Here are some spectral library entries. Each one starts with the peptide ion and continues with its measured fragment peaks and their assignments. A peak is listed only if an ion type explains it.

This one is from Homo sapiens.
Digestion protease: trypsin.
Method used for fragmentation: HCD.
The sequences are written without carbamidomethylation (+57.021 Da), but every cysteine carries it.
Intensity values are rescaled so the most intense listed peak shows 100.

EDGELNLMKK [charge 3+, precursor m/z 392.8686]
102.056 48 a1
104.053 11 imm(M)
129.103 100 y1-18
130.086 16 y1-17
147.114 24 y1
227.066 42 b2-18
257.197 5 y2-18
260.170 4 y4^2+
275.207 26 y2
284.087 5 b3-18
302.099 6 b3
317.190 5 y5^2+
341.218 4 internal LNL
373.734 21 y6^2+
406.248 27 y3
413.130 5 b4-18
429.248 14 y7-18^2+
457.763 5 y8-18^2+
466.764 7 y8^2+
519.331 25 y4
616.346 7 y5-17
633.375 29 y5
746.461 22 y6
Probability: 99%